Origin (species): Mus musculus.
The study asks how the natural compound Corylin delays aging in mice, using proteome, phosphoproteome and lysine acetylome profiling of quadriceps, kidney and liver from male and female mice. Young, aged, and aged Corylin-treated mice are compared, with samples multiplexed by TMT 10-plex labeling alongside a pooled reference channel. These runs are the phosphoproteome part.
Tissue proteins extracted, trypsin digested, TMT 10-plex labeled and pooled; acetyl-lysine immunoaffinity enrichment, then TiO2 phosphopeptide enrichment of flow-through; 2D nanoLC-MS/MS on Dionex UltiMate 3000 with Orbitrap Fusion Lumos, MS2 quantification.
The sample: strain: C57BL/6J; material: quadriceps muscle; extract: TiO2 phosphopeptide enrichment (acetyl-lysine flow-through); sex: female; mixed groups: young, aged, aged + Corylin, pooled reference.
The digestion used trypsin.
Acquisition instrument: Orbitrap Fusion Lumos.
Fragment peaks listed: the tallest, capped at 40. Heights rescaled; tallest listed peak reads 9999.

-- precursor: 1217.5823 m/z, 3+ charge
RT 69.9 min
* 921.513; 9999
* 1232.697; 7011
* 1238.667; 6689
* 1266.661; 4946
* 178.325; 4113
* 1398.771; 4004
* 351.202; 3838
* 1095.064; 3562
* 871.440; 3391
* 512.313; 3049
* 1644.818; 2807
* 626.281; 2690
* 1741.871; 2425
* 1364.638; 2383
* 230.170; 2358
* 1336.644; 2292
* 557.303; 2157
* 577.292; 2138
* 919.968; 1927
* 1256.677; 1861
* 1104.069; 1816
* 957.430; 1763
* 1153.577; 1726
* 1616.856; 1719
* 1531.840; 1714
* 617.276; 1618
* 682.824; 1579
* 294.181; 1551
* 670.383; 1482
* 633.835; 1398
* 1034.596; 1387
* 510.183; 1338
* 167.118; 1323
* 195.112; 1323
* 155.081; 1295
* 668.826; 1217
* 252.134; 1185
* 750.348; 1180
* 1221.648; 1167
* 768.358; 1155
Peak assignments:
GP internal 155.081
PP-28 internal 167.118
PP internal 195.112
cleaved tag 230.170
GPP internal 252.134
PPV internal 294.181
PPVG internal 351.202
b3-98 512.313
y5 557.303
b10-98^2 577.292
b10-18^2 617.276
b10^2 626.281
b11-98^2 633.835
y6 670.383
b11^2 682.824
b5-18 750.348
b5 768.358
y17-98^2 871.440
y18-98^2 919.968
y9 921.513
y10 1034.596
y22-98^2 1095.064
b10-98 1153.577
y12 1232.697
b11-98 1266.661
a11 1336.644
b11 1364.638
y14-98 1398.771
b15-98 1616.856
y16-98 1644.818
y17-98 1741.871
Proposed peptide: [+229.1629]-RGS[+79.9663]GTPEAEGLPPVGPPPC[+45.9877]PS[+79.9663]PTLPGPLPTPSR
Estimated probability: 65%
Runners-up: [+229.1629]-RGSGT[+79.9663]PEAEGLPPVGPPPC[+45.9877]PS[+79.9663]PTLPGPLPTPSR, 20%
Organism: Mus musculus | Measured neutral mass: 3649.725 Da